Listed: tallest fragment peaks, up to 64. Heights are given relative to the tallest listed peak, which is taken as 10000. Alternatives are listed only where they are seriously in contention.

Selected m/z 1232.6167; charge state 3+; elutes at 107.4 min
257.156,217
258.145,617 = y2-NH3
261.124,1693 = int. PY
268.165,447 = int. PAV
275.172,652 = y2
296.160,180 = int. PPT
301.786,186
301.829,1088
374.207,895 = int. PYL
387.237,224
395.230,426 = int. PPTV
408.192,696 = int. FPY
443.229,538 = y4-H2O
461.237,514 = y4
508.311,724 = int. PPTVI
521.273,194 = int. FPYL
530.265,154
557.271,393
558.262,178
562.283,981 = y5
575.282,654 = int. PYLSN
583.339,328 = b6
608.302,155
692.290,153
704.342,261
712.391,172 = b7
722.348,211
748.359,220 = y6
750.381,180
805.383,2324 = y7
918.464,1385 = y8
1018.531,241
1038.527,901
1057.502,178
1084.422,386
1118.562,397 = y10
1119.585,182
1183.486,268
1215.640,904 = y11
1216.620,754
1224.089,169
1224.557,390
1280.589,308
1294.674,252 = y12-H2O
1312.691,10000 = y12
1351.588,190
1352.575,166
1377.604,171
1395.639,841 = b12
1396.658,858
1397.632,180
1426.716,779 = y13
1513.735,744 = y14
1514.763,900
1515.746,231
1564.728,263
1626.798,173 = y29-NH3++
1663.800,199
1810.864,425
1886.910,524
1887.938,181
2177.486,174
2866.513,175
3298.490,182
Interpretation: VIVN(deam)GVEYQNYDPAVFPYLSNPPTVIGWTADQK
Confidence: medium, 80%
Competing matches: none

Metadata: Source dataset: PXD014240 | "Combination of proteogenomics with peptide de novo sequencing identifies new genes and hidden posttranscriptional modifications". The specimen is from Sordaria macrospora. Experimental condition: strain: R19027 (wild type); genotype: wild type; genome: PRJNA391581; material: mycelium; time: 7 days; medium: BMM liquid medium; method: trypsin digestion, pH 8. The digesting enzyme was trypsin.